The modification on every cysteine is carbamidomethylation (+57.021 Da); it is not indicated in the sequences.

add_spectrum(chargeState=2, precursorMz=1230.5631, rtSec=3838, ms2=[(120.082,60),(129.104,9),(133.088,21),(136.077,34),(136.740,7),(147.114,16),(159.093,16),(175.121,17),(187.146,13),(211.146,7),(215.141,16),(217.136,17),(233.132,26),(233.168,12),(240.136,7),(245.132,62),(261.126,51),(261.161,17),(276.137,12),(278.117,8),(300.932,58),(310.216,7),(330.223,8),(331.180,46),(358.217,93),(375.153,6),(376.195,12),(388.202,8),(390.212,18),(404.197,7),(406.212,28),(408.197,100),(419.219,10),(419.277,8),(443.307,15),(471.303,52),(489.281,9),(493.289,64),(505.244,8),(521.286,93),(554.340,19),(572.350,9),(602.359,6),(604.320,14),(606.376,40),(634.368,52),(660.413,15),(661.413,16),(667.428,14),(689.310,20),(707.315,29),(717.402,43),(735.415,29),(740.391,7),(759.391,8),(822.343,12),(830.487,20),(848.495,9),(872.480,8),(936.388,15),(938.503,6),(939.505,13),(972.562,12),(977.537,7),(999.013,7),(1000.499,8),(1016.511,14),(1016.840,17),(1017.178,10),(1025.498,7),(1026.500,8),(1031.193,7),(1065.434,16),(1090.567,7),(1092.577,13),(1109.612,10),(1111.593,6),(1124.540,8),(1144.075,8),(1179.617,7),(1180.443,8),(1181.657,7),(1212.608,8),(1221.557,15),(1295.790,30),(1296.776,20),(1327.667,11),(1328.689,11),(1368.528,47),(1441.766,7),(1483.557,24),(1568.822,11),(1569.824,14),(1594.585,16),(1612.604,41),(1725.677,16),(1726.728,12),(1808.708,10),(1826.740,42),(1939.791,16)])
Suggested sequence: YPFIITIEDGMDENDWDGW(+15.99)K
Estimated confidence: 0.45
Other possibilities: YPFIITIEDGMDENDW(+15.99)DGWK (confidence 0.45)
Positional isomers that this scan does not fully resolve.
Neutral mass: 2459.112 Da
Matched peaks, assuming the first: 147.11 (y1), 406.21 (y3), 707.32 (y5), 822.34 (y6), 936.39 (y7), 1065.43 (y8), 1180.44 (y9), 1368.53 (y11), 1483.56 (y12), 1612.60 (y13), 1725.68 (y14), 1826.74 (y15), 1939.79 (y16), 261.13 (b2), 408.20 (b3), 521.29 (b4), 634.37 (b5), 735.42 (b6), 848.50 (b7), 977.54 (b8), 1092.58 (b9), 129.10 (y1-H2O), 331.18 (y2-H2O), 388.20 (y3-H2O), 689.31 (y5-H2O), 1594.59 (y13-H2O), 1808.71 (y15-H2O), 717.40 (b6-H2O), 830.49 (b7-H2O), 233.13 (a2), 1221.56 (precursor-H2O 2+), 187.15 (int IT-CO), 215.14 (int IT), 217.14 (int PF-CO), 233.17 (int FI-CO), 245.13 (int PF), 261.16 (int FI), 358.22 (int PFI), 471.30 (int PFII), 572.35 (int PFIIT), 120.08 (Imm-F), 136.08 (Imm-Y), 159.09 (Imm-W)

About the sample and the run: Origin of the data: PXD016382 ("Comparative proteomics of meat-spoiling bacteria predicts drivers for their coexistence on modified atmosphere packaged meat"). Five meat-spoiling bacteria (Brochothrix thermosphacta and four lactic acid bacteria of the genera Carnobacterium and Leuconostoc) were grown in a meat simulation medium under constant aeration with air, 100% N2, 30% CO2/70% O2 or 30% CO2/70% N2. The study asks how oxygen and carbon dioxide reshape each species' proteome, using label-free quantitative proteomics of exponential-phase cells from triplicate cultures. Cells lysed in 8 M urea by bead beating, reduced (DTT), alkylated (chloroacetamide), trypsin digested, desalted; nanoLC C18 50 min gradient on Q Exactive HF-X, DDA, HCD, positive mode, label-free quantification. The sample was digested using trypsin. The fragmentation method was HCD, and the measurements were made on Q Exactive HF-X.